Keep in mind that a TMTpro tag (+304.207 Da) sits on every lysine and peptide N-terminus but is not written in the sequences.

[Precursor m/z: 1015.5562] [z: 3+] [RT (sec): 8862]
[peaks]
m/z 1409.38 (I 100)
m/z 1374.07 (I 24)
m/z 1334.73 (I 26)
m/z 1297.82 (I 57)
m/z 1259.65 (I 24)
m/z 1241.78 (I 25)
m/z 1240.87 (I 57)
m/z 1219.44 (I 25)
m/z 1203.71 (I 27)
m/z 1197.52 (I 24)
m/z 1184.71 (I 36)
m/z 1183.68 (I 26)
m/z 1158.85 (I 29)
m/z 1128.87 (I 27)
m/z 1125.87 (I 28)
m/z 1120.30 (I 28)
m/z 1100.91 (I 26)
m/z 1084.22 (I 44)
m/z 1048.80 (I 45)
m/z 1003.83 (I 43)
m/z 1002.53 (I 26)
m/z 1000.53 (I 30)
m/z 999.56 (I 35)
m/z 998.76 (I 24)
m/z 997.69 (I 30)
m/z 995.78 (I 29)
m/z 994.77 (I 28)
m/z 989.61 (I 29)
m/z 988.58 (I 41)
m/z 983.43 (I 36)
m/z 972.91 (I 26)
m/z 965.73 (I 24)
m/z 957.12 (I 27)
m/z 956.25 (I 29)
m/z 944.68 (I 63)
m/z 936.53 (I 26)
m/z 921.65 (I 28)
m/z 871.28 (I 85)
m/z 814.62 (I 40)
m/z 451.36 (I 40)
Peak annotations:
451.36 y1 +K
1128.87 b4
814.62 b8++
871.28 b9++ +L
944.68 b10++ +F
1125.87 b13++ +FTN
1240.87 b15++ +TE
1297.82 b16++ +N
Rank 1: KEDFAEWLLFFTNTENK (prob. 0.55)
Neutral mass: 3043.647 Da

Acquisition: Organism(s): Homo sapiens. Protease used: trypsin. How were the spectra acquired? On Orbitrap Fusion Lumos, using CID. MS2 resolution: low (0.5 m/z tolerance).